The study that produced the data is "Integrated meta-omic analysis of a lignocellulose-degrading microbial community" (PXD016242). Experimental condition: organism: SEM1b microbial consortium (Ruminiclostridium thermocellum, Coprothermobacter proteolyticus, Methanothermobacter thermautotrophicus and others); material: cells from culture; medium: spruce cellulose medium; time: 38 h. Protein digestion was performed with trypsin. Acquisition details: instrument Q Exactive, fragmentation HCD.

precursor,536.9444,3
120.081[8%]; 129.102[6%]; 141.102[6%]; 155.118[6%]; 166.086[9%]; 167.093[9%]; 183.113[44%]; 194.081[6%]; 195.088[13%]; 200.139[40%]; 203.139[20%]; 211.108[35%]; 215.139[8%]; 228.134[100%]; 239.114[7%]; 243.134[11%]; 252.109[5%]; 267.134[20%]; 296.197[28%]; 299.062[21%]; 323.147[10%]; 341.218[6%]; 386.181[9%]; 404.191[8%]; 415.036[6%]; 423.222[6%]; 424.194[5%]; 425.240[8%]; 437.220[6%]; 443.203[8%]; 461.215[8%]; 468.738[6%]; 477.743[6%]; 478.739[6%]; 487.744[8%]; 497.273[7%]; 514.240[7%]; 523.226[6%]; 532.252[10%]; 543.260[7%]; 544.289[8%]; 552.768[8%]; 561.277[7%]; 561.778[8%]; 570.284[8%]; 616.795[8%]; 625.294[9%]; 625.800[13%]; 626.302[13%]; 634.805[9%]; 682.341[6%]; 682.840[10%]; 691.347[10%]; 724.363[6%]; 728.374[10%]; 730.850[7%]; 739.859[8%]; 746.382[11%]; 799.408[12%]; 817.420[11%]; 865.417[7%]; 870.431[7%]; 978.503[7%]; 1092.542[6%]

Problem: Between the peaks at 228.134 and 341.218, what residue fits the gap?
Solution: The residue matching the gap of 113.084 is leucine or isoleucine (L/I), residue mass 113.084.

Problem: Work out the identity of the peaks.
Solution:
| m/z | ion |
|---|---|
| 166.086 | y1 |
| 267.134 | y2 |
| 404.191 | y3 |
| 461.215 | y4 |
| 532.252 | y5 |
| 746.382 | y7 |
| 817.420 | y8 |
| 477.743 | y9(2+) |
| 570.284 | y11(2+) |
| 634.805 | y12(2+) |
| 691.347 | y13(2+) |
| 228.134 | b2 |
| 341.218 | b3 |
| 386.181 | y3-18 |
| 443.203 | y4-18 |
| 514.240 | y5-18 |
| 728.374 | y7-18 |
| 799.408 | y8-18 |
| 468.738 | y9-18(2+) |
| 561.277 | y11-18(2+) |
| 625.800 | y12-18(2+) |
| 682.341 | y13-18(2+) |
| 682.840 | y13-17(2+) |
| 739.859 | y14-17(2+) |
| 211.108 | b2-17 |
| 200.139 | a2 |
| 167.093 | int. GH-28 |
| 195.088 | int. GH |
| 215.139 | int. TL |
| 239.114 | int. HT |
| 243.134 | int. IE |
| 252.109 | int. NH |
| 323.147 | int. ANH |
| 424.194 | int. NHAT |
| 120.081 | imm. F |
| 561.778 | y11-18(2+) 13C |
| 626.302 | y12-18(2+) 13C |

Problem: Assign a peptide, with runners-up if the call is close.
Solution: {"LNIEANHATLAGHTF": "firm, 99%"}

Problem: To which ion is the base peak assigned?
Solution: Peak m/z 228.134 -> b2: the first 2 residues (LN), charge 1+.

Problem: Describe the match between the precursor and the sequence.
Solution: Expected m/z 536.9425; deviation +3.6 ppm.

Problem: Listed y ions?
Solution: y1, y2, y3, y4, y5, y7, y8, y9, y11, y12 and y13.

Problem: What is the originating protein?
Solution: Xylose isomerase (xylA2, L7VN56, Thermoclostridium stercorarium), residues 266 to 280.